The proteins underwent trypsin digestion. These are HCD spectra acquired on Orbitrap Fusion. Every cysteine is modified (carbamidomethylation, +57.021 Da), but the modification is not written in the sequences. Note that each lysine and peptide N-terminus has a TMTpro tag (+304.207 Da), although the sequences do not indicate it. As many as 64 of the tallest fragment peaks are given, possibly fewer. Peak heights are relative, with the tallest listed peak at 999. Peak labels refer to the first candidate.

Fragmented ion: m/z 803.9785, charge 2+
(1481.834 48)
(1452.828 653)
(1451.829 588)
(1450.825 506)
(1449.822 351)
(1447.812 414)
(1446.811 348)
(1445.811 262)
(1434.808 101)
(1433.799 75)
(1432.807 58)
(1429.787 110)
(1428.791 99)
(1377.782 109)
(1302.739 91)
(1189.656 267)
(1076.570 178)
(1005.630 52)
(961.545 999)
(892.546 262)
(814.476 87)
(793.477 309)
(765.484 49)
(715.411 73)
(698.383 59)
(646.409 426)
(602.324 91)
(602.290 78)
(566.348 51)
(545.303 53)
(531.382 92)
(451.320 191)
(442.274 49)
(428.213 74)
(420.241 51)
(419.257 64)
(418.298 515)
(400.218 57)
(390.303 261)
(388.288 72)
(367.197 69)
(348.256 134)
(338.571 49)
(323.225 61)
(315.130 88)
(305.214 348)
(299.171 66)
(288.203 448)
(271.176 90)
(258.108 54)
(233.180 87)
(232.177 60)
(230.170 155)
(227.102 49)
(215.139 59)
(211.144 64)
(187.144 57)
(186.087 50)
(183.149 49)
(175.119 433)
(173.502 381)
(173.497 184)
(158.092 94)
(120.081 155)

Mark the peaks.
120.081 is immonium F, 158.092 is y1-NH3, 175.119 is y1, 186.087 is int GQ, 258.108 is int QE, 271.176 is y2-NH3, 288.203 is y2, 299.171 is int LGQ, 305.214 is tag ion, 315.130 is int GQE, 390.303 is a1, 400.218 is y3-NH3, 418.298 is b1, 428.213 is int LGQE, 531.382 is b2, 545.303 is y4, 602.324 is y5, 646.409 is b3, 698.383 is y6-NH3, 715.411 is y6, 765.484 is a4, 793.477 is b4, 814.476 is y7, 892.546 is b5, 961.545 is y8, 1005.630 is b6, 1076.570 is y9, 1189.656 is y10

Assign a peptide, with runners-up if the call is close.
LLDFVLGQEIR (prob. 0.99)

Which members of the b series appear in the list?
b1, b2, b3, b4, b5 and b6.